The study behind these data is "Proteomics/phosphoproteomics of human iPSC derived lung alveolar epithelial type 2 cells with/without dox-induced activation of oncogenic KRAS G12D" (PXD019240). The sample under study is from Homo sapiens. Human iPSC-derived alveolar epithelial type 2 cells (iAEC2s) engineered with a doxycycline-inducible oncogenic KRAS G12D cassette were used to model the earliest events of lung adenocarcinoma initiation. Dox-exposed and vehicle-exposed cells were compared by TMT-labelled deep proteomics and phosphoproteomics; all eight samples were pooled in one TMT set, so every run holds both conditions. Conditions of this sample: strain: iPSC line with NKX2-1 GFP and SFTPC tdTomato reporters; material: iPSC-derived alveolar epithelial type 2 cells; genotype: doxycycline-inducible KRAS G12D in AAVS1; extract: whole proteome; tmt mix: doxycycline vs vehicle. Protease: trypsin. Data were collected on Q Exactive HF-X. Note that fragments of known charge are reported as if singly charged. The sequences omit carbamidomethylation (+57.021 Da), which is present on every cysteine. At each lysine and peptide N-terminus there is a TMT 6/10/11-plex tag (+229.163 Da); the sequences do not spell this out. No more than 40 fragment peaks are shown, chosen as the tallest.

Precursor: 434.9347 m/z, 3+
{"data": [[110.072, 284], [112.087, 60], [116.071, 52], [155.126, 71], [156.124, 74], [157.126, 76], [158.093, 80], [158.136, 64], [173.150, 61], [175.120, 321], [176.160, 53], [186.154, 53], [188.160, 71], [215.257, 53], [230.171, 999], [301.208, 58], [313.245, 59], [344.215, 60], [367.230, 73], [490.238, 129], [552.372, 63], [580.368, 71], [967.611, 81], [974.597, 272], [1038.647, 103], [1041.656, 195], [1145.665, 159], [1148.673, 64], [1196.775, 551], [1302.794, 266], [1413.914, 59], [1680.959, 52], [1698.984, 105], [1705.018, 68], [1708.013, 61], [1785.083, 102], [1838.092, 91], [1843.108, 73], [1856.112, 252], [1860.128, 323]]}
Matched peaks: 175.120 y1 +R, 344.215 b1 +N, 158.093 y1-NH3, 1302.794 precursor, 112.087 imm(R-NH3), 230.171 cleaved tag
Sequence: NLENAKR, probability 85%; another sequence or form, probability 15%
Modifications: only the fixed ones | Monoisotopic mass: 1301.7821 Da | Error: +0.1 ppm | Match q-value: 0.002 | From protein: 4'-phosphopantetheine phosphatase (PANK4, Q9NVE7) | Residues: 30-36 | Species: Homo sapiens | Precursor neutral mass: 1301.782 Da | Residues the ladder does not order: L2-K6